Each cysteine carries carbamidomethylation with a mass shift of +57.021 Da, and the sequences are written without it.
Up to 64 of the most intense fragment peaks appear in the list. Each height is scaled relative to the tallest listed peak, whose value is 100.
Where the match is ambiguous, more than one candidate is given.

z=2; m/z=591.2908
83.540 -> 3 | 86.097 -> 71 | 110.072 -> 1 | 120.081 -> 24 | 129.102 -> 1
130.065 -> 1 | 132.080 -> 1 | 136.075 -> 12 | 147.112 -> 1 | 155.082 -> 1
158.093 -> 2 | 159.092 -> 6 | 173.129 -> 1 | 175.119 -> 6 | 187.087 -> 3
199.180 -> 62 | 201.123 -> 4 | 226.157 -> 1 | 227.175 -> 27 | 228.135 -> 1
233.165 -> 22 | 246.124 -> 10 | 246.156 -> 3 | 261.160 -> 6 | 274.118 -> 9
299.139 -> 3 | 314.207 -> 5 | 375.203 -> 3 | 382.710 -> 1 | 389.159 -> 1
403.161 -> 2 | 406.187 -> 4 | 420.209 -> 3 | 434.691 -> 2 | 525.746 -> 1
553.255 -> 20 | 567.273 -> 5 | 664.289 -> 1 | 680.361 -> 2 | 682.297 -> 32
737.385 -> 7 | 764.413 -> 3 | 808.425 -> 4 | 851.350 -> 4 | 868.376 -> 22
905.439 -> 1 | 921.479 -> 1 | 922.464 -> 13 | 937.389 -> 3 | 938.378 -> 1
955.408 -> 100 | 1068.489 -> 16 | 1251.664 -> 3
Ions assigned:
175.119	y1+ +R
246.156	y2+ +A
406.187	y3+ +C
553.255	y4+ +F
682.297	y5+ +E
868.376	y6+ +W
434.691	y6++
955.408	y7+ +S
1068.489	y8+ +L
227.175	b2+ +IL
314.207	b3+ +S
158.093	y1-NH3+
389.159	y3-NH3+
664.289	y5-H2O+
851.350	y6-NH3+
937.389	y7-H2O+
938.378	y7-NH3+
525.746	y8-H2O++
199.180	a2+
173.129	int(LS-CO)
201.123	int(LS)
246.124	int(SW-CO)
274.118	int(SW)
403.161	int(SWE)
86.097	L/I immonium
120.081	F immonium
159.092	W immonium
Possible sequences:
  ILSWEFCAR 99%
PTMs: only the fixed ones
Theoretical neutral mass: 1180.5699 Da
Precursor error: -2.4 ppm
Measured neutral mass: 1180.567 Da

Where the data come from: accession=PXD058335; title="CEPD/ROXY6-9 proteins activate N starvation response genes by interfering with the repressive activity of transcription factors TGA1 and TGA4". organism=Arabidopsis thaliana. Recorded for this sample: strain: Col-0; material: root; treatment: biotin 150 µM, 1 h; extract: streptavidin pull-down of biotinylated proteins. Proteolysis was carried out with trypsin. Instrument: Q Exactive HF. Fragment peaks have been charge-reduced to 1+ wherever their charge could be determined.